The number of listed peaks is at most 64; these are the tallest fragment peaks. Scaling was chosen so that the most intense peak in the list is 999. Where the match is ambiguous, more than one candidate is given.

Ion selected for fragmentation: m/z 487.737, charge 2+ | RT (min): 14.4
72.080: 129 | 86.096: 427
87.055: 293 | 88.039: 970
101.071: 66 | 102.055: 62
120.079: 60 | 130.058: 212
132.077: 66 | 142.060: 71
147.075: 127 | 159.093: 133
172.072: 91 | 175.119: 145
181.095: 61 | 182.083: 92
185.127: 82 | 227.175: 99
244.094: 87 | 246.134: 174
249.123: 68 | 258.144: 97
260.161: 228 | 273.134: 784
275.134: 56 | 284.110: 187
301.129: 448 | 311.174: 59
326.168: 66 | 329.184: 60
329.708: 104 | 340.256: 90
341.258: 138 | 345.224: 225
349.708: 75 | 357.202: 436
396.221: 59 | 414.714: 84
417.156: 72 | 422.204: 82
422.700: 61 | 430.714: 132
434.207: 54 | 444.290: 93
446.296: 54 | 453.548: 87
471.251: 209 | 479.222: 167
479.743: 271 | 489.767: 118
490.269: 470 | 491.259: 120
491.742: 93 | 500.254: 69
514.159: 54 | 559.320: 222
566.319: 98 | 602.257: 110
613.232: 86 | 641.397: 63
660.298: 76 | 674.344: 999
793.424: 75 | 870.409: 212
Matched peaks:
| m/z | ion |
|---|---|
| 175.119 | y1 |
| 345.224 | y3 |
| 444.290 | y4 |
| 559.320 | y5 |
| 674.344 | y6 |
| 430.714 | y7 2+ |
| 301.129 | b2 |
| 422.204 | y7-NH3 2+ |
| 514.159 | b4-NH3 |
| 87.055 | a1 |
| 273.134 | a2 |
| 479.222 | precursor-NH3 2+ |
| 72.080 | Imm-V |
| 88.039 | Imm-D |
| 159.093 | Imm-W |
Leading candidate: NWDDVVAR 99%
Backbone bonds with an ion: 6 of 7
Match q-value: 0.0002
Taxon: Methylotuvimicrobium alcaliphilum
Precursor neutral mass: 973.459 Da
Order not fixed by the main ion series: V6-A7

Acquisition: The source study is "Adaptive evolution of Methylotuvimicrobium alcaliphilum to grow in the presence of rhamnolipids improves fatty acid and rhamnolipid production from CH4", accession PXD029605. Species: Methylotuvimicrobium alcaliphilum 20Z. Recorded for this sample: material: cells; medium: Pi medium with methane. The digesting enzyme was trypsin. The instrument in this experiment was 6550 iFunnel Q-TOF LC/MS.